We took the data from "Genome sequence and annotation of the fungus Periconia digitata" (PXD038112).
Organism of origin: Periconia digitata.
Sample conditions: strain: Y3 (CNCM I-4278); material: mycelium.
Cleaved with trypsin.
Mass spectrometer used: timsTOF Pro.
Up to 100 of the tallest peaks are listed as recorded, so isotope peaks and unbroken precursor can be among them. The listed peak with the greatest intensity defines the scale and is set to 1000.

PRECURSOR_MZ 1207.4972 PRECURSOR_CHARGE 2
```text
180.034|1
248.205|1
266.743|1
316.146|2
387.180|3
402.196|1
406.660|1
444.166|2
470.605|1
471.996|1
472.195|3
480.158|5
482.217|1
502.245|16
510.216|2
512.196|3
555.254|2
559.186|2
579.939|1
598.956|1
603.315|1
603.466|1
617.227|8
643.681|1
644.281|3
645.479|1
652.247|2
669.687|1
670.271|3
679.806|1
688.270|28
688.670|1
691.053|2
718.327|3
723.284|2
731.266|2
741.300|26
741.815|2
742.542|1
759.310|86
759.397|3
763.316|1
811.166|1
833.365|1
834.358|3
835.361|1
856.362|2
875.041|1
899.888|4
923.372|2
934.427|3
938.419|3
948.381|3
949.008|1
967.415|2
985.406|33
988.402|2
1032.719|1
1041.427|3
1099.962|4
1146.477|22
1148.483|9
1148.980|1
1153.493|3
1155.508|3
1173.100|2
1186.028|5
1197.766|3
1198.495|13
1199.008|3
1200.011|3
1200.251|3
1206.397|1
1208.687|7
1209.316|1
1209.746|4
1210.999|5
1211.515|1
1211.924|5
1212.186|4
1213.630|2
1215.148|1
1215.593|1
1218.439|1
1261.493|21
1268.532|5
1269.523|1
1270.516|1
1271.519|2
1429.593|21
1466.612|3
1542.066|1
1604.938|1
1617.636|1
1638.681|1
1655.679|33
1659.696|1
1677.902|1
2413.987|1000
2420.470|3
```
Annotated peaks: 502.245 [y4]; 718.327 [y6 +DT]; 948.381 [y8 +DD]; 1146.477 [y10 +PT]; 1261.493 [y11 +D]; 1429.593 [y13 +PA]; 1655.679 [y15 +PE]; 316.146 [b3 +DTV]; 617.227 [b6 +DAD]; 688.270 [b7 +A]; 759.310 [b8 +A]; 856.362 [b9 +P]; 985.406 [b10 +E]; 1153.493 [b12 +PA]; 1268.532 [b13 +D]; 1466.612 [b15 +PT]; 387.180 [y3-H2O]; 1638.681 [y15-NH3]; 1041.427 [y20-NH3^2+]; 670.271 [b7-H2O]; 741.300 [b8-H2O]; 1198.495 [prec-H2O^2+]; 2413.987 [prec]; 482.217 [internal PADPT]; 510.216 [internal PEPAD]
Top candidate: DTVDADAAPEPADPTDDDTPEEK
Match confidence: probable, 90%
PTMs: none; Formula: C98H148N24O47; Precursor error: -5.4 ppm; Bonds covered: 11 of 22; Source protein: Uncharacterized protein (PDIGIT_LOCUS7175, A0A9W4UFV2); Neutral mass: 2412.980 Da